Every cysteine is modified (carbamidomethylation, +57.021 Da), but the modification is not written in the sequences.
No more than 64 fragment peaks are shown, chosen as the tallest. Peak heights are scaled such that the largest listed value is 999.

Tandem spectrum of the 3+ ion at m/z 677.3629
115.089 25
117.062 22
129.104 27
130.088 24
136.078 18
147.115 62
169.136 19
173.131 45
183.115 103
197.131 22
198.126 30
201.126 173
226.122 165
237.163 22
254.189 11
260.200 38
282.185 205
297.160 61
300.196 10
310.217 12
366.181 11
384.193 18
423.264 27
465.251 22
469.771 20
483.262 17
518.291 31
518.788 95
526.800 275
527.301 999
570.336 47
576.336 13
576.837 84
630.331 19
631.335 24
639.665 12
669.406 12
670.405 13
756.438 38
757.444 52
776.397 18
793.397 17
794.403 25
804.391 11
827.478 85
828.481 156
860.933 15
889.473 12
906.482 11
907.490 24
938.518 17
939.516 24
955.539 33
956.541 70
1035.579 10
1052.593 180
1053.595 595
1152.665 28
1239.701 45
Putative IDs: not identified
Measured neutral mass: 2029.067 Da

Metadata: Sample conditions: material: bacterial cells; medium: meat simulation medium; time: exponential growth phase. The proteins had been digested by trypsin. The peptide ions were fragmented by HCD; the mass spectrometer was Q Exactive HF-X.